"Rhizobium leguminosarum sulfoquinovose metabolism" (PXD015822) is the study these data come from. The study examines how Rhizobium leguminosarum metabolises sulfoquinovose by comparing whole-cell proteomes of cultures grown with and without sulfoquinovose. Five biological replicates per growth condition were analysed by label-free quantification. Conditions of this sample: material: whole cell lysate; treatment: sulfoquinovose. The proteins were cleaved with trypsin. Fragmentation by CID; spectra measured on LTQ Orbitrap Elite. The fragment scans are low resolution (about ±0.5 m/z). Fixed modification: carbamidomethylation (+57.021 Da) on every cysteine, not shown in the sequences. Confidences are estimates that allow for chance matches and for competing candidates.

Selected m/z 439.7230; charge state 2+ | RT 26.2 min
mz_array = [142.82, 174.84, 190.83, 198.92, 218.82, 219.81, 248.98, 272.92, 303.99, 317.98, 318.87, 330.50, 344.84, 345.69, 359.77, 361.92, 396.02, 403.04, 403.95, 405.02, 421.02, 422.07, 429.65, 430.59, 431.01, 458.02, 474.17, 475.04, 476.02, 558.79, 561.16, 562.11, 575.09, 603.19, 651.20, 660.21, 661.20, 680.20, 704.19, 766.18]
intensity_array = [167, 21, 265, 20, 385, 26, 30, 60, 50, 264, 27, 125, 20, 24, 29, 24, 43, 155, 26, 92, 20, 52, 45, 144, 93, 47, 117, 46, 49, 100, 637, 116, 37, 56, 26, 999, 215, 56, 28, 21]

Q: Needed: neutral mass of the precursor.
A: 877.431 Da, calculated as (m/z − 1.00728) × 2.

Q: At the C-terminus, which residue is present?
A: Arginine [R].

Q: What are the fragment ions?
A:
ion	m/z
y1+ +R	174.84
y2+ +E	303.99
y3+ +V	403.04
y4+ +A	474.17
y5+ +S	561.16
y6+ +V	660.21
y6++	330.50
y7++ +M	396.02
b2+ +SM	218.82
b3+ +V	317.98
b4+ +S	405.02
b5+ +A	476.02
b6+ +V	575.09
b7+ +E	704.19
b5-H2O+	458.02
a2+	190.83
parent-H2O++	430.59
y3+ isotope	403.95
y4+ isotope	475.04
y5+ isotope	562.11
y6+ isotope	661.20

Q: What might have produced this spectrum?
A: SMVSAVER
Probability correct: 99%
Alternatives: none found